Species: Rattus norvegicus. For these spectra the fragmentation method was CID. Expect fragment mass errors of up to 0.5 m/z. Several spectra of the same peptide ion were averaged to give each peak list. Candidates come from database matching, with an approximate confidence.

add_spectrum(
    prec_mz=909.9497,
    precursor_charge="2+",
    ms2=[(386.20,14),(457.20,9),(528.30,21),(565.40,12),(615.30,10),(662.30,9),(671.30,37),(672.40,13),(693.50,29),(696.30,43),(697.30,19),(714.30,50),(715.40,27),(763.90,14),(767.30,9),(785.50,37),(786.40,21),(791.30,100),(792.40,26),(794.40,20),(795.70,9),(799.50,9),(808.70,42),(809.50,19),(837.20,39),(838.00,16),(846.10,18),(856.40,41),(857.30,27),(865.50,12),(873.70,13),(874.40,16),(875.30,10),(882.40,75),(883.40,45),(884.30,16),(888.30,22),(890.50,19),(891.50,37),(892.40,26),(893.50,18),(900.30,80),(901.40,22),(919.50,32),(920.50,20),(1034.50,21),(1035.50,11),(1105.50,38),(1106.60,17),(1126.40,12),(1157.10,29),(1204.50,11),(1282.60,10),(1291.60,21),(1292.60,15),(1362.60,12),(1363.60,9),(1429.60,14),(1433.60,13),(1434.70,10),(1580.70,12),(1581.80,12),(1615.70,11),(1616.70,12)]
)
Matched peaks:
- 791.30: y14^2+
- 900.30: b9
- 882.40: b9-H2O
- 714.30: b7
- 883.40: b9-H2O 13C
- 696.30: b7-H2O
- 808.70: b14^2+
- 837.20: b15^2+
- 1105.50: y9
- 785.50: b8
- 919.50: y7
- 693.50: y5
- 715.40: b7 13C
- 901.40: b9 13C
- 1291.60: y11
- 786.40: b8 13C
- 528.30: b5
- 1034.50: y8
- 920.50: y7 13C
- 697.30: b7-H2O 13C
- 1106.60: y9 13C
- 1292.60: y11 13C
- 386.20: b3
- 1429.60: b13
- 1433.60: y13
- 1362.60: y12
- 1126.40: b11
- 1580.70: y14
- 1616.70: b14 13C
- 1581.80: y14 13C
- 1204.50: y10
- 1035.50: y8 13C
- 1615.70: b14
- 1434.70: y13 13C
- 1282.60: b12
- 615.30: b6
- 767.30: b8-H2O
- 457.20: b4
- 1363.60: y12 13C
Peptide: THFAASVADPERFWGK [0.99]
Modifications: none
Elemental formula: C84H119N23O23
Matched intensity: 67%
Backbone bonds with an ion: 13 of 15
From protein: Acyl-CoA synthetase short-chain family member 3, mitochondrial (Acss3, A0A0G2K047)
Taxon: Rattus norvegicus